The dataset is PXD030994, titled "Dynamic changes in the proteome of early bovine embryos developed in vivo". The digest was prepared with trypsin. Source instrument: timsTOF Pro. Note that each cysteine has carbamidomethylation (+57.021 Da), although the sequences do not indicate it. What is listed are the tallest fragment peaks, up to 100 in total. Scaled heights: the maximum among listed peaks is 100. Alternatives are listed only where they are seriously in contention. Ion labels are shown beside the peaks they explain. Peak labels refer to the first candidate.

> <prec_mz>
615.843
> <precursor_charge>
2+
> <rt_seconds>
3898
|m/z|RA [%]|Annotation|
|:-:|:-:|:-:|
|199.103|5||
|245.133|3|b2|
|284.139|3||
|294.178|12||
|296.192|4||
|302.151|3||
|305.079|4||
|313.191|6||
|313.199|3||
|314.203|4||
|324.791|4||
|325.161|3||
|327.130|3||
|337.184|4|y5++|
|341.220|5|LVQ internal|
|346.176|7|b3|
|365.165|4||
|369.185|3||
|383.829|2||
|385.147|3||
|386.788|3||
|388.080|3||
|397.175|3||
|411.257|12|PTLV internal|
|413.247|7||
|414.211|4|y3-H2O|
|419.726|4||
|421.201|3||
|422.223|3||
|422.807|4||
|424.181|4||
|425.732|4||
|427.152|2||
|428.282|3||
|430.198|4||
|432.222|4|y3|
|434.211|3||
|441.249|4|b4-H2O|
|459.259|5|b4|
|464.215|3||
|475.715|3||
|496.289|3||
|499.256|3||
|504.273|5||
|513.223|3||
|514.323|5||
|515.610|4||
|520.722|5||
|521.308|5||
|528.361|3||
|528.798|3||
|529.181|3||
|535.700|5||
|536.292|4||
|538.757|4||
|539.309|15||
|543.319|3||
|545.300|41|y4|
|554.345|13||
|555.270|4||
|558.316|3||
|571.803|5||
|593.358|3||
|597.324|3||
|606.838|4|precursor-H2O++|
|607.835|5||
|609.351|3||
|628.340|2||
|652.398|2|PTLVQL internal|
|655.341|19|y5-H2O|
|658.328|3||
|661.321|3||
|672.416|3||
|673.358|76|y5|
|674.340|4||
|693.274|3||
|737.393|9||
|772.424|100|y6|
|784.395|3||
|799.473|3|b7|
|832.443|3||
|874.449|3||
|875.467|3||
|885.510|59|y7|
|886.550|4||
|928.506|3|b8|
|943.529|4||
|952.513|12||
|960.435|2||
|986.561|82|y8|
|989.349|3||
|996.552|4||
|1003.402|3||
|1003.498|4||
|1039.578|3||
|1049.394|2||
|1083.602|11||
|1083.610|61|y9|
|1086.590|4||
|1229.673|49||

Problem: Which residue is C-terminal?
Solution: Arginine (R).

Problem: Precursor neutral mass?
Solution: From (m/z − 1.00728) × 2 we get 1229.671 Da.

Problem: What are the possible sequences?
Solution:
#1 FPTLVQLEQR (99%)

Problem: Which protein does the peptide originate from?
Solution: KH domain containing 3 like, subcortical maternal complex member (KHDC3L, E1BPE9), residues 105 to 114.

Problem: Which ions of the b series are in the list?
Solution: b2, b3, b4, b7 and b8.

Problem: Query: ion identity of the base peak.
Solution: That's y6 at m/z 772.424, in other words the last 6 residues (VQLEQR), charge 1+.